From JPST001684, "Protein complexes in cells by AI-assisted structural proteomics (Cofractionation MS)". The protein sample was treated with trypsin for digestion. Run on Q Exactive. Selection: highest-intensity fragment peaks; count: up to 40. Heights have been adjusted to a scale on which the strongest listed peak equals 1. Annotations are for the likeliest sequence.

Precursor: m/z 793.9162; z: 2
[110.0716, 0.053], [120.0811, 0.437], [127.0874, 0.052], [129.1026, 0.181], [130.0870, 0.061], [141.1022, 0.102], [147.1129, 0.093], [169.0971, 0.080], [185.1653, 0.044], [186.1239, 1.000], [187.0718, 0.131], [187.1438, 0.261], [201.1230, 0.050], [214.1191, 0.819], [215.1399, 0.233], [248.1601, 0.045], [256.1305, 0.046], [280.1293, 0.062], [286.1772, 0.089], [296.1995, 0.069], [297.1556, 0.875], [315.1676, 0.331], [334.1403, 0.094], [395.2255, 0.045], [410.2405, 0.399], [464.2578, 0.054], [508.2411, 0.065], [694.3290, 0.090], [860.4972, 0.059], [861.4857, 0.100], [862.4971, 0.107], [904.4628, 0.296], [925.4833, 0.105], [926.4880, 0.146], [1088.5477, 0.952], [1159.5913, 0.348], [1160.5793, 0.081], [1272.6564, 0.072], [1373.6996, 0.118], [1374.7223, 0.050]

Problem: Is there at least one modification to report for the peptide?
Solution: Yes, modified as follows: deamidation on Q12.

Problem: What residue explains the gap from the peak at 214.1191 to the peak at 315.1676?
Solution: Between the peaks lies a gap of 101.0485, matching threonine (T), for which the residue mass is 101.0477.

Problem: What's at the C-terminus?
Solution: Lysine (K)

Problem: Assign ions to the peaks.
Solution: {"y1 +K": 147.11, "y2 +T": 248.16, "y4 +MQ[+0.9840]": 508.24, "y5 +W": 694.33, "y7 +PL": 904.46, "y9 +PS": 1088.55, "y10 +A": 1159.59, "y11 +I": 1272.66, "y12 +T": 1373.70, "b2 +NV": 214.12, "b3 +T": 315.17, "y1-H2O": 129.10, "y1-NH3": 130.09, "b3-H2O": 297.16, "b4-H2O": 410.24, "a2": 186.12, "int. AP-CO": 141.10, "int. AP": 169.10, "int. TI-CO": 187.14, "int. VT": 201.12, "int. TI": 215.14, "int. APS": 256.13, "int. TIA": 286.18}

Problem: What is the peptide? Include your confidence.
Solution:
- NVTIAPSPLWMQ[+0.9840]TK [0.95]

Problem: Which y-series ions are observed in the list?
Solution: y1, y2, y4, y5, y7, y9, y10, y11 and y12.